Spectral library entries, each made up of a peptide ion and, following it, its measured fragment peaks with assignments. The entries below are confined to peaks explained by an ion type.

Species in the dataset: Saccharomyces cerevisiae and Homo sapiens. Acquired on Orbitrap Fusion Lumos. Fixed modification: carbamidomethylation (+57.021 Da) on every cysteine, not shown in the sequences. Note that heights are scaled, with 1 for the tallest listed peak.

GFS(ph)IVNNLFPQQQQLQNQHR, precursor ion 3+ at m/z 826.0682
<pre>
1551.762	0.067 (y_12)
1404.703	0.662 (y_11)
1387.681	0.084 (y_11-NH3)
1179.594	0.108 (y_9)
1051.530	0.250 (y_8)
997.009	0.272 (y_16^2+ isotope)
996.508	0.191 (y_16^2+)
987.991	0.073 (y_16-NH3^2+)
974.505	0.078 (b_9-H3PO4)
946.975	0.285 (y_15^2+)
923.478	0.126 (y_7)
889.954	0.177 (y_14^2+)
832.931	0.130 (y_13^2+)
795.416	0.115 (y_6)
776.397	0.491 (y_12^2+)
767.879	0.076 (y_12-NH3^2+)
702.855	1.000 (y_11^2+)
694.342	0.162 (y_11-NH3^2+)
682.336	0.149 (y_5)
387.201	0.275 (b_4-H3PO4)
372.095	0.080 (b_3)
342.176	0.135 (internal NNL)
274.117	0.241 (b_3-H3PO4)
177.101	0.067 (a_2)
175.118	0.106 (y_1)
</pre>
Estimated confidence: near certain

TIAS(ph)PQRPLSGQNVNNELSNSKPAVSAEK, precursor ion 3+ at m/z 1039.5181
<pre>
1587.798	0.314 (y_15)
1529.753	0.127 (b_14)
1430.688	0.134 (b_13)
1402.727	0.102 (y_27-H3PO4^2+)
1359.725	0.111 (y_13)
1332.695	0.163 (y_25^2+)
1316.638	0.113 (b_12)
1230.669	0.204 (y_12)
1117.587	0.577 (y_11)
1100.564	0.113 (y_11-NH3)
1044.531	0.137 (b_9)
1034.179	0.401 (precursor-NH3^3+ isotope)
1033.848	0.115 (precursor-NH3^3+)
1030.555	0.307 (y_10)
1006.858	0.939 (precursor-H3PO4^3+)
944.455	0.118 (y_26^3+)
916.512	0.240 (y_9)
894.955	0.161 (b_17-H3PO4^2+)
834.385	0.228 (b_7)
829.476	0.093 (y_8)
794.402	0.127 (y_15^2+)
737.383	0.076 (y_14^2+)
736.406	0.174 (b_7-H3PO4)
715.840	0.121 (b_13^2+)
701.384	1.000 (y_7)
666.857	0.103 (b_13-H3PO4^2+)
559.297	0.110 (y_11^2+)
533.292	0.096 (y_5)
434.225	0.298 (y_4)
347.193	0.086 (y_3)
286.177	0.080 (b_3)
258.145	0.075 (y_2-H2O)
215.139	0.149 (b_2)
187.144	0.314 (a_2)
</pre>
Estimated confidence: near certain

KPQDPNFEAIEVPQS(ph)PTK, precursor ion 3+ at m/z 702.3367
<pre>
1269.606	0.171 (b_11)
1149.552	0.089 (y_10)
1140.563	0.085 (b_10)
1078.518	0.112 (y_9)
1027.480	0.721 (b_9)
980.534	0.056 (y_9-H3PO4)
965.430	0.090 (y_8)
956.444	0.193 (b_8)
947.419	0.354 (y_8-H2O)
867.452	0.107 (y_8-H3PO4)
836.388	0.307 (y_7)
827.396	0.219 (b_7)
738.411	0.124 (y_7-H3PO4)
737.320	1.000 (y_6)
719.310	0.075 (y_6-H2O)
680.334	0.219 (b_6)
639.344	0.395 (y_6-H3PO4)
635.308	0.049 (b_11^2+)
570.788	0.072 (b_10^2+)
514.244	0.213 (b_9^2+)
505.732	0.066 (b_9-NH3^2+)
478.726	0.080 (b_8^2+)
470.213	0.049 (b_8-NH3^2+)
469.240	0.080 (b_4)
418.699	0.043 (y_7^2+)
414.233	0.115 (y_4-H3PO4)
414.204	0.055 (b_7^2+)
369.164	0.198 (y_6^2+)
345.212	0.050 (y_3)
277.117	0.048 (internal FE)
243.133	0.089 (internal IE)
185.128	0.048 (internal AI)
</pre>
Estimated confidence: near certain

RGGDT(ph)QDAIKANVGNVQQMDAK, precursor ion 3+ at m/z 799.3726
<pre>
1274.613	0.373 (y_12)
1203.577	0.473 (y_11)
1089.535	0.276 (y_10)
994.399	0.846 (b_9)
990.466	1.000 (y_9)
966.948	0.115 (b_18^2+)
966.404	0.108 (a_9)
934.446	0.117 (y_8 isotope)
933.446	0.108 (y_8)
896.422	0.457 (b_9-H3PO4)
881.314	0.461 (b_8)
830.380	0.095 (b_16-NH3^2+)
819.402	0.124 (y_7)
810.278	0.242 (b_7)
793.915	0.112 (y_15^2+)
793.698	0.358 (precursor-NH3^3+)
793.364	0.152 (precursor-H2O^3+)
783.334	0.183 (b_8-H3PO4)
766.713	0.828 (precursor-H3PO4^3+)
720.335	0.248 (y_6)
712.301	0.159 (b_7-H3PO4)
701.859	0.210 (y_13^2+)
654.290	0.135 (b_12^2+)
605.804	0.130 (b_12-H3PO4^2+ isotope)
605.301	0.109 (b_12-H3PO4^2+)
597.272	0.243 (b_11^2+)
592.274	0.094 (y_5)
588.263	0.161 (b_11-H2O^2+)
548.282	0.129 (b_11-H3PO4^2+)
469.216	0.167 (b_5-H3PO4)
464.218	0.120 (y_4)
413.251	0.100 (internal KANV)
386.178	0.132 (b_4)
333.177	0.125 (y_3)
228.134	0.144 (internal VQ)
218.150	0.441 (y_2)
</pre>
Estimated confidence: near certain

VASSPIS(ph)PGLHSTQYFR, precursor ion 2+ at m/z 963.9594
<pre>
1654.803	0.047 (b_16-H3PO4)
1582.733	0.051 (y_13)
1484.759	0.250 (y_13-H3PO4)
1387.707	0.081 (y_12-H3PO4)
1372.600	0.044 (y_11)
1274.621	0.125 (y_11-H3PO4)
1205.602	0.579 (y_10)
1108.546	0.141 (y_9)
1051.526	0.055 (y_8)
1028.552	0.043 (b_11-H3PO4)
955.451	0.049 (precursor-NH3^2+)
938.445	0.281 (y_7)
914.968	1.000 (precursor-H3PO4^2+)
865.437	0.094 (y_16-H3PO4^2+)
829.916	0.139 (y_15-H3PO4^2+)
801.386	0.158 (y_6)
791.872	0.164 (y_13^2+)
786.399	0.186 (y_14-H3PO4^2+)
742.883	0.849 (y_13-H3PO4^2+)
714.356	0.057 (y_5)
694.359	0.056 (y_12-H3PO4^2+)
686.806	0.048 (y_11^2+)
637.816	0.256 (y_11-H3PO4^2+)
624.335	0.055 (b_7-H3PO4)
613.309	0.043 (y_4)
603.307	0.052 (y_10^2+)
378.142	0.042 (internal PIS(ph))
327.165	0.089 (b_4-H2O)
322.187	0.050 (y_2)
175.118	0.077 (y_1)
171.112	0.070 (b_2)
</pre>
Estimated confidence: near certain